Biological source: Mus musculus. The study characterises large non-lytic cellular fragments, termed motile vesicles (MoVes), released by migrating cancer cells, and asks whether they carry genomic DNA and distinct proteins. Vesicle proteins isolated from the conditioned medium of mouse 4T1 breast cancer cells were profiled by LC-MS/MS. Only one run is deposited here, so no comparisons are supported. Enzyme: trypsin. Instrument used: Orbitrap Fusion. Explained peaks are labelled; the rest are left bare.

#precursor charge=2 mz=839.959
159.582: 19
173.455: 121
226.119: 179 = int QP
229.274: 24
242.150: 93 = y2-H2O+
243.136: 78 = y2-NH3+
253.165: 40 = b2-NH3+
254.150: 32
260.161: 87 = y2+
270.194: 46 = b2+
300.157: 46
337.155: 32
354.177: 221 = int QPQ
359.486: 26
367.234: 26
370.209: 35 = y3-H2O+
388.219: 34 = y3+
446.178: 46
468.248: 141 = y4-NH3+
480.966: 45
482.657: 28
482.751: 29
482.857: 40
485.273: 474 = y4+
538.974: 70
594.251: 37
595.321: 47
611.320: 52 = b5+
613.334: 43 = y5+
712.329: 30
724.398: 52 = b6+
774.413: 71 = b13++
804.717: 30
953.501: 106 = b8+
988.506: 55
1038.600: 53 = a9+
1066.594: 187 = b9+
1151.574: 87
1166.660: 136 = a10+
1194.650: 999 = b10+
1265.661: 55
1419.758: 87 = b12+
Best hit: LRPEDITQIQPQQL
Reliability: firm
Could also be: nothing close
Mods: none
Chemical formula: C73H123N21O24
Share of listed intensity explained: 78%
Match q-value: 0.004
Taxon: Mus musculus
Neutral mass: 1677.903 Da
Specificity: one end was not made by the enzyme
Residues whose order the peaks leave open: L1-R2, P3-D5, T7-Q8